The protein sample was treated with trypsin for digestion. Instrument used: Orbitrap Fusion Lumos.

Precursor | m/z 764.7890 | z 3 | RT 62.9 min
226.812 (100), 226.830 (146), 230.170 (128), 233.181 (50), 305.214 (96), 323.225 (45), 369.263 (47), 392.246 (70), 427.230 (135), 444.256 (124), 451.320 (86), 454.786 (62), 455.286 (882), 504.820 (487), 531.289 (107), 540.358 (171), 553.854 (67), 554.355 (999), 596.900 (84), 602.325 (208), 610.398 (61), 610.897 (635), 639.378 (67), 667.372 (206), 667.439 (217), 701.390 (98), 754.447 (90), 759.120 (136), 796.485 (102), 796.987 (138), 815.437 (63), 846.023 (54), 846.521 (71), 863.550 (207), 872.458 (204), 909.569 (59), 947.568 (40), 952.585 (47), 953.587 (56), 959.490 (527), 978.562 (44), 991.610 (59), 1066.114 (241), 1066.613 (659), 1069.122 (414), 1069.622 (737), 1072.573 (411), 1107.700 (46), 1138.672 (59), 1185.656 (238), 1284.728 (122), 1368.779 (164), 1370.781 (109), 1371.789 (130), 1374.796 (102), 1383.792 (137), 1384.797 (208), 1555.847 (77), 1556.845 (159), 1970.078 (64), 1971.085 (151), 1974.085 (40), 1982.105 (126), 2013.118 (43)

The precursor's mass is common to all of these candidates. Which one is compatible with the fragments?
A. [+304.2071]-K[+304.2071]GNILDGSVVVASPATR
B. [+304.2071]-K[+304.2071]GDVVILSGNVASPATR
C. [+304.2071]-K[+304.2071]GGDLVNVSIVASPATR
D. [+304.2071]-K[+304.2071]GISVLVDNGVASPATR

B fits best. b and y ion matches: 10 for A, 22 for B, 8 for C and 9 for D.

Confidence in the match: very strong, 99%
Peak labels: {"444.256": "y4", "531.289": "y5", "602.325": "y6", "701.390": "y7", "815.437": "y8", "872.458": "y9", "959.490": "y10", "1072.573": "y11", "1185.656": "y12", "1284.728": "y13", "1383.792": "y14", "1555.847": "y16", "369.263": "b1^2", "909.569": "b3", "455.286": "b3^2", "504.820": "b4^2", "1107.700": "b5", "554.355": "b5^2", "610.897": "b6^2", "667.439": "b7^2", "796.485": "b10^2", "846.023": "b11^2", "427.230": "y4-NH3", "991.610": "b4-NH3", "759.120": "precursor-NH3^3", "305.214": "cleaved tag", "796.987": "b10^2 M+1", "846.521": "b11^2 M+1", "1384.797": "y14 M+1"}
Likely also present: [+304.2071]-SFGAPTITK[+304.2071]/2 at m/z 765.46, with y1 451.320, b4 667.372, y5 863.550, b7 978.562, y8 1138.672